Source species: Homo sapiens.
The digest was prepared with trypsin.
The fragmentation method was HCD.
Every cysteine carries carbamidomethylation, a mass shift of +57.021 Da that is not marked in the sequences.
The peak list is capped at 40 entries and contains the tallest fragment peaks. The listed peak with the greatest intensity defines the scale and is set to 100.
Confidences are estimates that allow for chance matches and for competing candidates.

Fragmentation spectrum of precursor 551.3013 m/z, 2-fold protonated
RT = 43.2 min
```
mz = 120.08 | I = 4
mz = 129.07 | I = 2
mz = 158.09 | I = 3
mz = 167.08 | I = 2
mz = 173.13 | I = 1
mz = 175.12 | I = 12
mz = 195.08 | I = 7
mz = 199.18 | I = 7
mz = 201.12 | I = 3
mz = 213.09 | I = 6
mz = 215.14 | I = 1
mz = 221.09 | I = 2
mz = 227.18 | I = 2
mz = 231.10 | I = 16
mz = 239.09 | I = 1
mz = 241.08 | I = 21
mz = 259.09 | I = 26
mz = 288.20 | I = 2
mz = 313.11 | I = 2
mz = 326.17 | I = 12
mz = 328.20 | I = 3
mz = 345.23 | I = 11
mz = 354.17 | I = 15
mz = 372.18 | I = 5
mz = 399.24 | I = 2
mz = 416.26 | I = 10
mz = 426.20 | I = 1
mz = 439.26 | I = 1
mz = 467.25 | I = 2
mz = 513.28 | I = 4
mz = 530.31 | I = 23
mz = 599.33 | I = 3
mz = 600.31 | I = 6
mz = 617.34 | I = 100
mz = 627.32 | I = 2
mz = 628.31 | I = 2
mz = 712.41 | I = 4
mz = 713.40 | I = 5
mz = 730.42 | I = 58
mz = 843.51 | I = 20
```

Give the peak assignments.
175.12 y1 +R, 288.20 y2 +L, 345.23 y3 +G, 416.26 y4 +A, 530.31 y5 +N, 617.34 y6 +S, 730.42 y7 +L, 843.51 y8 +I, 259.09 b2 +Q[Deamidated]E, 372.18 b3 +I, 158.09 y1-NH3, 328.20 y3-NH3, 399.24 y4-NH3, 513.28 y5-NH3, 599.33 y6-H2O, 600.31 y6-NH3, 712.41 y7-H2O, 713.40 y7-NH3, 241.08 b2-H2O, 354.17 b3-H2O, 467.25 b4-H2O, 231.10 a2, 129.07 AG internal, 173.13 LS-CO internal, 199.18 IL-CO internal, 201.12 LS internal, 227.18 IL internal

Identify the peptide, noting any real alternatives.
Q[Deamidated]EILSNAGLR [99%]

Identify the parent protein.
Probable bifunctional dTTP/UTP pyrophosphatase/methyltransferase protein (ASMTL, O95671), residues 25 to 34.

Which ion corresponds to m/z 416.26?
m/z 416.26 is identified as y4, representing the last 4 residues (AGLR), charge 1+.